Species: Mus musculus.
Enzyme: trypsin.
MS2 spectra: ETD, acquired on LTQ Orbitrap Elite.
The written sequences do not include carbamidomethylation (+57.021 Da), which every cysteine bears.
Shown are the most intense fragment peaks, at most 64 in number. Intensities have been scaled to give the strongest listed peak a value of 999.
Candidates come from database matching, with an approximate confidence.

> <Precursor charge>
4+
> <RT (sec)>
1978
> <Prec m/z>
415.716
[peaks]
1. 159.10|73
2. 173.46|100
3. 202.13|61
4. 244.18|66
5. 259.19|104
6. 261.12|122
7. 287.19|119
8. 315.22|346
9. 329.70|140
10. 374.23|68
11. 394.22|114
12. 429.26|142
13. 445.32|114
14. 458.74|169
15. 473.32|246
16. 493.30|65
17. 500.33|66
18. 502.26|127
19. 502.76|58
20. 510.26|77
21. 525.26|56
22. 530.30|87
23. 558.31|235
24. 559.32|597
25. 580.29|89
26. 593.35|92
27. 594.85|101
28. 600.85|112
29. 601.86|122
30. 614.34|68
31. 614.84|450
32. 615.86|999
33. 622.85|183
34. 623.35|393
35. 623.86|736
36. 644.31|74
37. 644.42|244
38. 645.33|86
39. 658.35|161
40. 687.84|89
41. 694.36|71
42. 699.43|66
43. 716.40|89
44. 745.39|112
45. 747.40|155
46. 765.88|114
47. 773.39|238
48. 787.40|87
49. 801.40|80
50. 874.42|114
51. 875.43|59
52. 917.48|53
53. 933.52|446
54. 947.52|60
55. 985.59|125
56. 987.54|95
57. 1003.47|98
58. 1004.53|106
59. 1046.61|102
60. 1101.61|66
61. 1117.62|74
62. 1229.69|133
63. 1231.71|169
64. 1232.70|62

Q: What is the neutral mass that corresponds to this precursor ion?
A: 1658.835 Da; that is (m/z − 1.00728) times 4.

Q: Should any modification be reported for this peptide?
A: No, none to report.

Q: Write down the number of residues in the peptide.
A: 16 residues in total.

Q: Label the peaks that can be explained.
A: 287.19 z2 +RK; 374.23 z3 +S; 329.70 z6 2+ +RAG; 394.22 z7 2+ +E; 458.74 z8 2+ +E; 502.26 z9 2+ +S; 658.35 c7; 745.39 c8 +S; 874.42 c9 +E; 1003.47 c10 +E; 580.29 c11 2+ +R; 644.31 c13 2+ +AG; 687.84 c14 2+ +S; 765.88 c15 2+ +R; 917.48 z8+H

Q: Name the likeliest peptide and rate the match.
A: AEGAAQLSEERAGSRK (prob. 99%)

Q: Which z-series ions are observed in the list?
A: z2, z3, z6, z7, z8 and z9.

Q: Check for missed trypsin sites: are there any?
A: The missed-cleavage count is 2, with no cut after R11 and R15.